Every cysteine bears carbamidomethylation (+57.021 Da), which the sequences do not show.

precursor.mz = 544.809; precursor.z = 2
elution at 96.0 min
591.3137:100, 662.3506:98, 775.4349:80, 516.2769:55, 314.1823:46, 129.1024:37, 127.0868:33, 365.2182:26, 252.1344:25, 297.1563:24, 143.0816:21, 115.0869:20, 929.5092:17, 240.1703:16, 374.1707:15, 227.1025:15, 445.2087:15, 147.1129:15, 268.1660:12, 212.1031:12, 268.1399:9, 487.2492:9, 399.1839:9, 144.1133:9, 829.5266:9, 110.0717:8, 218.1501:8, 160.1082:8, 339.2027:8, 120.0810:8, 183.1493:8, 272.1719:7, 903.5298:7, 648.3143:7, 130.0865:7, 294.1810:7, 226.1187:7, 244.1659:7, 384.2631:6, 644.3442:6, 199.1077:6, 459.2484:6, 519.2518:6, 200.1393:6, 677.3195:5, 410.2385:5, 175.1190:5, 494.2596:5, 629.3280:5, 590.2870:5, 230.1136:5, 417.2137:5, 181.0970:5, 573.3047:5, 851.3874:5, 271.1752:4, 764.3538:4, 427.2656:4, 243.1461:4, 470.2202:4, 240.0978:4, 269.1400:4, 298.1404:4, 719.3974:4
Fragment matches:
ion	m/z
Imm-F	120.0810
y1-H2O	129.1024
y1-NH3	130.0865
y1	147.1129
internal-PE-CO	199.1077
y2-H2O	200.1393
y2	218.1501
internal-PE	227.1025
b3-NH3	297.1563
internal-APE	298.1404
b3	314.1823
y3	365.2182
internal-PEF	374.1707
internal-AKLA	384.2631
b4-NH3	410.2385
b4	427.2656
internal-APEF	445.2087
y4	494.2596
y5-H2O	573.3047
y5	591.3137
y6-H2O	644.3442
y6	662.3506
y7	775.4349
y8	903.5298
Candidate: (carb)-AAKLAPEFAK
Match confidence: almost certain
Mods: carbamylation on the N-terminus | Protein: Peroxiredoxin-6 (PRDX6, P30041) | Protein's organism: Homo sapiens | Precursor neutral mass: 1087.603 Da | Order not fixed by the main ion series: A1-A2

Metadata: The origin of the sample is Homo sapiens. The proteins had been digested by trypsin. These are HCD spectra.